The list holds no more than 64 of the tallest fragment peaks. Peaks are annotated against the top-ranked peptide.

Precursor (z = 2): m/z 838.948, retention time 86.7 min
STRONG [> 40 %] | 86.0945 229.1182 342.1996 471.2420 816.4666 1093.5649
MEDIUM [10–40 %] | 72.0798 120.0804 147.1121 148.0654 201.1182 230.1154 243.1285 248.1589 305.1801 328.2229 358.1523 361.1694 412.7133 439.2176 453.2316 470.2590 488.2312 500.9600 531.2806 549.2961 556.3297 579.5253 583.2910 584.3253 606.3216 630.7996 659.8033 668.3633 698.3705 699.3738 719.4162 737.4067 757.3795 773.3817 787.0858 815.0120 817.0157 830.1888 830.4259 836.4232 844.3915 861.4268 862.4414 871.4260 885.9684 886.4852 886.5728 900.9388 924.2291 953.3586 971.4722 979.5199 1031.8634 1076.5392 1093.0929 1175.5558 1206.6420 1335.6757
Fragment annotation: 147.11 y1 +K; 248.16 y2 +T; 305.18 y3 +G; 549.30 y5 +PF; 606.32 y6 +G; 719.42 y7 +I; 816.47 y8 +P; 979.52 y9 +Y; 1093.56 y10 +N; 1206.64 y11 +I; 1335.68 y12 +E; 229.12 b2 +DL; 342.20 b3 +L; 471.24 b4 +E; 584.33 b5 +I; 698.37 b6 +N; 861.43 b7 +Y; 531.28 y5-H2O; 1076.54 y10-NH3; 453.23 b4-H2O; 844.39 b7-NH3; 556.33 a5; 830.43 precursor-NH3++; 470.26 int. LEIN; 86.09 imm. L/I; 120.08 imm. F
Candidates, best first: {"DLLEINYPIGPFGTK": "99%"}
Modified residues: none
Elemental formula: C79H121N17O23
Monoisotopic mass: 1675.8821 Da
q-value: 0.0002
Protein: Cytochrome c oxidase subunit 5b-2 (L484_005136, W9QF69)
Neutral mass: 1675.881 Da
Order taken from the database: D1-L2, P11-F12

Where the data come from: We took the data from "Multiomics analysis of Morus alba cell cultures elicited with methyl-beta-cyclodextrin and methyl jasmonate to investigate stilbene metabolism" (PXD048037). The sample material stems from Morus alba. Lyophilized cells washed, phenol protein extraction, methanol/ammonium acetate precipitation, trypsin digestion, C18 cleanup; Agilent 1290 UHPLC with AdvanceBio Peptide mapping column, 3-40% ACN gradient, 6550 iFunnel Q-TOF, Auto MS/MS top 20, label-free. The proteins were cleaved with trypsin. For these measurements the instrument was 6550 iFunnel Q-TOF LC/MS and fragmentation was done by CID.